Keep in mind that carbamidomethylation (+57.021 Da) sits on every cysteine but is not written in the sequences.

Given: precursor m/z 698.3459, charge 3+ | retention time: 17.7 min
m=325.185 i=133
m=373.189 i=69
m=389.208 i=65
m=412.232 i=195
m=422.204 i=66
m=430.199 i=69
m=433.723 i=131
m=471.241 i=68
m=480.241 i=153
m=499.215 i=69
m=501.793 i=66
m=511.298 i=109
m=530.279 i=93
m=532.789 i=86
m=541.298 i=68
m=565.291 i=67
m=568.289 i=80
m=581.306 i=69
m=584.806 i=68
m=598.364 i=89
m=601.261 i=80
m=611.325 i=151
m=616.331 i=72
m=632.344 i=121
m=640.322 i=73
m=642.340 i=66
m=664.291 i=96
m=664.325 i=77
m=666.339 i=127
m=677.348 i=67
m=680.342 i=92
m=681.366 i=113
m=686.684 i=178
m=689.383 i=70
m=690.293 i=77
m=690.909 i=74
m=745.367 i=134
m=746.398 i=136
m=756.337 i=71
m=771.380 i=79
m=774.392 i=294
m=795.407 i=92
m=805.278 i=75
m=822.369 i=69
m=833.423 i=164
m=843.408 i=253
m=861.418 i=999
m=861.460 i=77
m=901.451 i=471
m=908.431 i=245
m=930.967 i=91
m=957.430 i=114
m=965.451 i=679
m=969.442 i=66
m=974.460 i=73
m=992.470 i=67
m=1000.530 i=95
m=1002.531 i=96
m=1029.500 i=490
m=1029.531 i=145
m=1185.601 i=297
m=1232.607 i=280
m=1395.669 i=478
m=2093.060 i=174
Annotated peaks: PAVG internal at 325.185 | y6^2 at 373.189 | y3 at 412.232 | b9-H2O^2 at 422.204 | y4 at 511.298 | y10^2 at 568.289 | y5-NH3 at 581.306 | b6 at 616.331 | y6-CH4SO at 681.366 | y6 at 745.367 | a8 at 746.398 | b8 at 774.392 | a9 at 833.423 | b9-H2O at 843.408 | b9 at 861.418 | y17^2 at 901.451 | y7 at 908.431 | y8 at 965.451 | b11 at 1029.500 | b13 at 1185.601 | y11 at 1232.607
Candidate sequences:
* YAGRPASASPAVGYM[Oxidation]SVHQK, probability 99%
Mods: oxidation on M15 | Precursor mass error: -0.1 ppm | Share of listed intensity explained: 55% | Bond coverage: 11 of 19 | Protein: 2-oxoglutarate dehydrogenase E1 component (sucA, P0AFG5) | Position in protein: 901-920 | Species: Escherichia coli | Neutral mass: 2092.016 Da | Residues the ladder does not order: Y1-G3, R4-A6, S7-A8, M15-S16, H18-K20

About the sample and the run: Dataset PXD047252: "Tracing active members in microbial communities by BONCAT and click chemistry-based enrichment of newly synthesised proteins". Organisms in this study: Saccharomyces cerevisiae and Escherichia coli str. K-12 substr. W3110. Conditions of this sample: extract: newly synthesised protein eluate (amino acid-blocked streptavidin beads). Proteins were subjected to digestion with trypsin. The spectra were recorded on Bruker Daltonics timsTOF series.